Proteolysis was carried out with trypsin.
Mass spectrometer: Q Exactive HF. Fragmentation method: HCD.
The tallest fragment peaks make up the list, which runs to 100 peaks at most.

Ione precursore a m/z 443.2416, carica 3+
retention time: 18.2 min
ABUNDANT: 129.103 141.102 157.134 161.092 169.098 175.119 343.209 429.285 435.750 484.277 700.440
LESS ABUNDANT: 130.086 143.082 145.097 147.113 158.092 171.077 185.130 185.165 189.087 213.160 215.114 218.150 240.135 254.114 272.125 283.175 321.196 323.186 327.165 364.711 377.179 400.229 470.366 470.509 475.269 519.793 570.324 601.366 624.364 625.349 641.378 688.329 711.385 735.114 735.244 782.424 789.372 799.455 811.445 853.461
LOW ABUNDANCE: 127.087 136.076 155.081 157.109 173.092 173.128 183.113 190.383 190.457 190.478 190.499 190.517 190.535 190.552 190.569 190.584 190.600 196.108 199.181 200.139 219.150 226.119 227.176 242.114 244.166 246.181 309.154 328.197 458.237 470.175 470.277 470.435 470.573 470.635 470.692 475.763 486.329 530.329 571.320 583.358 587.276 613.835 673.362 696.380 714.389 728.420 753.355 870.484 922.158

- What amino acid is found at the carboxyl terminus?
  R, that is, arginine.

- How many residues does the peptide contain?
  Residues: 13.

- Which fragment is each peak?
  175.119 y1; 641.378 y5; 321.196 y5^2; 728.420 y6; 364.711 y6^2; 799.455 y7; 400.229 y7^2; 870.484 y8; 435.750 y8^2; 484.277 y9^2; 519.793 y10^2; 570.324 y11^2; 613.835 y12^2; 189.087 b2; 157.109 y1-18; 158.092 y1-17; 624.364 y5-17; 711.385 y6-17; 782.424 y7-17; 853.461 y8-17; 475.269 y9-18^2; 475.763 y9-17^2; 171.077 b2-18; 272.125 b3-18; 161.092 a2; 141.102 internal-AP-28; 143.082 internal-AA; 145.097 internal-TA-28; 155.081 internal-TA-18; 169.098 internal-AP; 173.092 internal-TA; 240.135 internal-APA; 327.165 internal-PAAS

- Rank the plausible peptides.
  TSTAPAASPNVRR (prob. 0.99)
Probable co-eluting peptide: ALVATPGKK/2 at m/z 442.78, with 147.113 y1; 185.130 b2; 429.285 y4; 530.329 y5; 601.366 y6; 700.440 y7